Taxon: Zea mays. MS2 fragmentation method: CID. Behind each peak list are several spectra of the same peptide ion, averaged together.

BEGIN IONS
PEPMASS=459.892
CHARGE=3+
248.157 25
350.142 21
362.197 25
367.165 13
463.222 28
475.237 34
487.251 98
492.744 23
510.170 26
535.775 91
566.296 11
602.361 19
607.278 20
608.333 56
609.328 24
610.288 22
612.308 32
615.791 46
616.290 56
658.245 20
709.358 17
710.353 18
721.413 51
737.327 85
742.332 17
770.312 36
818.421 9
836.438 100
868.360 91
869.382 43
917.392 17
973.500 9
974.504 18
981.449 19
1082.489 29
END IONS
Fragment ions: y2+ +TK (248.157); y3+ +N (362.197); y5+ +FV (608.333); y6+ +L (721.413); y7+ +D (836.438); y8+ +H (973.500); y8++ (487.251); y9++ +P (535.775); y10++ +C[+57.0215] (615.791); b6+ (770.312); b7+ +F (917.392); y7-H2O+ (818.421); b10-H2O++ (607.278); a6+ (742.332); internal PHD (350.142); internal PHDL (463.222); internal C[+57.0215]PHD (510.170); internal PHDLF (610.288); internal PHDLFV (709.358); y5+ M+1 (609.328); y10++ M+1 (616.290)
Possible identities:
  FC[+57.0215]PHDLFVNTK, firm
Chemical formula: C63H92N16O17S | Theoretical neutral mass: 1376.6547 Da | Matched intensity: 64% | Bonds covered: 9 of 10